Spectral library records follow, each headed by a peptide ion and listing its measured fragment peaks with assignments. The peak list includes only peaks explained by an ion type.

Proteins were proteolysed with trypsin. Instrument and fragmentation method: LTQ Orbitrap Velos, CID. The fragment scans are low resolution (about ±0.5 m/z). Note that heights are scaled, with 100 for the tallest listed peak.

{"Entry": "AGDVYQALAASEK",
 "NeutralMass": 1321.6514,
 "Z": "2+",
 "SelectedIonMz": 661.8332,
 "mz": [244.04,315.12,343.11,363.18,416.25,434.22,478.19,505.28,506.23,618.35,619.45,634.34,635.28,652.54,687.34,689.38,690.37,705.24,800.42,817.46,818.40,819.38,871.37,889.39,890.45,942.44,960.46,961.44,963.50,980.48,981.48,1047.49,1079.59,1080.51],
 "rel": [13,16,13,22,3,26,7,41,19,33,5,21,3,38,3,51,7,19,8,57,29,4,4,26,6,3,28,4,5,100,14,4,10,4],
 "assignment": ["b3","a4","b4","y3","y4-H2O","y4","a5","y5","b5","y6","y6 13C","b6","b6 13C","prec-H2O++","b7-H2O","y7","y7 13C","b7","b8-H2O or y8-NH3","y8","b8","b8 13C","b9-H2O","b9","b9 13C","b10-H2O","b10","b10 13C","y9-NH3","y9","y9 13C","b11","y10","y10 13C"]}
How sure: 0.99

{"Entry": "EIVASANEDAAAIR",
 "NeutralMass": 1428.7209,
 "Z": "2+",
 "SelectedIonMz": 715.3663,
 "mz": [215.13,243.15,288.13,324.10,342.15,359.20,395.15,430.25,482.31,500.30,501.35,509.35,544.82,553.24,571.30,594.34,616.33,617.36,685.44,745.39,746.47,796.35,859.40,860.36,913.43,929.48,930.44,931.40,982.41,999.56,1000.41,1017.46,1018.47,1053.41,1071.44,1088.49,1089.53,1124.55,1142.49,1187.62,1188.62,1237.48,1255.57,1256.62,1282.62],
 "rel": [6,7,9,20,10,23,9,19,15,14,15,9,16,13,10,68,30,7,6,25,5,7,76,23,6,5,68,17,7,6,13,100,28,7,15,61,20,5,9,16,6,6,12,6,5],
 "assignment": ["a2","b2","y2","b3-H2O","b3","y3","b4-H2O","y4","b5-H2O","b5","y5","y10++","y11++","b6-H2O","b6","y12++","y6","y6 13C","b7","y7","y7 13C","b8-H2O","y8","y8 13C","y9-NH3","b9","y9","y9 13C","b10-H2O","y10-H2O","b10","y10","y10 13C","b11-H2O","b11","y11","y11 13C","b12-H2O","b12","y12","y12 13C","b13-H2O","b13","b13 13C","y13-H2O"]}
How sure: 0.99

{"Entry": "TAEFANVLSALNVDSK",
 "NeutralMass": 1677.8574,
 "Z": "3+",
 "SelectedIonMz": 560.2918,
 "mz": [234.12,349.19,414.90,417.14,467.29,473.75,493.72,523.40,550.53,675.37,689.35,733.35,746.36,753.86,833.34,834.41,846.47,915.43,933.47,1004.44],
 "rel": [16,15,21,14,39,31,73,17,67,72,16,86,39,39,100,32,15,23,46,18],
 "assignment": ["y2","y3","b8-H2O++","y8++","b9++","y9++","b10-H2O++","y10++","b11-H2O++","y6","y13++","b7","y7","y14++","y8","y8 13C","b8","b9-H2O","b9","b10"]}
How sure: 0.99